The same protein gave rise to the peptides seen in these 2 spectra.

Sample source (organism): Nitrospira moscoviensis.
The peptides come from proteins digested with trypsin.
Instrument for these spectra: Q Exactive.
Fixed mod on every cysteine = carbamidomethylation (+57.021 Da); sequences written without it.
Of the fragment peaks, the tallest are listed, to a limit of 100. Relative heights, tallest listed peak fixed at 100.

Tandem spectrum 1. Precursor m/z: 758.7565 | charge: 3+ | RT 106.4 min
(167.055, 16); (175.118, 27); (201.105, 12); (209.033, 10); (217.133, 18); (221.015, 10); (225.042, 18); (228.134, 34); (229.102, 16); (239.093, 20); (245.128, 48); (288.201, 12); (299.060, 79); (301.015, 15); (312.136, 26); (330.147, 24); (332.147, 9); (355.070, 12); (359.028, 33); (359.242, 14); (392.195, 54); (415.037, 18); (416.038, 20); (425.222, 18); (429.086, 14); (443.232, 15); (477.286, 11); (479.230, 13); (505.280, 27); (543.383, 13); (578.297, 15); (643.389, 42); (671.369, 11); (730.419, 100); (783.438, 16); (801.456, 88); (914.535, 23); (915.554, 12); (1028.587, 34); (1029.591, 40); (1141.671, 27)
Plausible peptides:
- VSPFFIPMTIINLASGQVAIR (near certain)
Assigned peaks: 175.118: y1 | 288.201: y2 | 312.136: int PMT-18 | 330.147: int PMT | 359.242: y3 | 392.195: int PFF | 443.232: int IPMT | 479.230: int SPFF | 505.280: int PFFI | 578.297: b5 | 643.389: y6 | 730.419: y7 | 783.438: y8-18 | 801.456: y8 | 914.535: y9 | 1028.587: y10 | 1029.591: y10 isotope | 1141.671: y11

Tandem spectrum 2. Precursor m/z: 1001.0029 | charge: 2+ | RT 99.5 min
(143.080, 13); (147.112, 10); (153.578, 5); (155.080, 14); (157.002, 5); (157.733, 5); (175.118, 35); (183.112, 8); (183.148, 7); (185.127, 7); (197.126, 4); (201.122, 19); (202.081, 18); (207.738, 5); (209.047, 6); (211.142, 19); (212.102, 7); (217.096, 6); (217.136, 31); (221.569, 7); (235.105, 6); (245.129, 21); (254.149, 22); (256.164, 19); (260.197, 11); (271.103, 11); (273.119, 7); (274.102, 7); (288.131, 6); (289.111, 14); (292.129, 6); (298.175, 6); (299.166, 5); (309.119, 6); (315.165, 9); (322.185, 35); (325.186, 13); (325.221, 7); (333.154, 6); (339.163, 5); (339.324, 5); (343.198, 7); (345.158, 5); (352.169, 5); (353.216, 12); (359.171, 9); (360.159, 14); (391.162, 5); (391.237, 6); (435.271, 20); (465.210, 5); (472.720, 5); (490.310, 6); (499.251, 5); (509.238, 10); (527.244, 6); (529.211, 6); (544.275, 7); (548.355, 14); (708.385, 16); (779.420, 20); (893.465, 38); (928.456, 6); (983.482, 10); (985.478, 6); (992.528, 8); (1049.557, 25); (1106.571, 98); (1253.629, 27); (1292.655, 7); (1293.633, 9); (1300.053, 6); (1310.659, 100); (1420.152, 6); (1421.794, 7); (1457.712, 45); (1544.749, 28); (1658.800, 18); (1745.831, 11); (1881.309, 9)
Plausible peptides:
- AALSNSFGFGGVNACLIFR (near certain)
Assigned peaks: 143.080: b2 | 175.118: y1 | 183.112: int LS-18 | 185.127: int AL | 201.122: int LS | 202.081: int SN | 217.096: int SF-18 | 235.105: int SF | 256.164: b3 | 271.103: int SNS-18 | 289.111: int SNS | 292.129: int SFG | 315.165: int LSN | 322.185: y2 | 325.186: b4-18 | 343.198: b4 | 345.158: int ACL | 435.271: y3 | 527.244: b6-17 | 544.275: b6 | 548.355: y4 | 708.385: y5 | 779.420: y6 | 893.465: y7 | 992.528: y8 | 1049.557: y9 | 1106.571: y10 | 1253.629: y11 | 1293.633: b14 | 1310.659: y12 | 1457.712: y13 | 1544.749: y14 | 1658.800: y15 | 1745.831: y16

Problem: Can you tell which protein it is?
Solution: 3-oxoacyl-[acyl-carrier-protein] synthase 2 (fabF, A0A0K2G906).

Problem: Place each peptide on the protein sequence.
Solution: VSPFFIPMTIINLASGQVAIR (133-153), AALSNSFGFGGVNACLIFR (394-412).

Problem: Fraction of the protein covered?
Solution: 40 of the 416 residues, or 10%.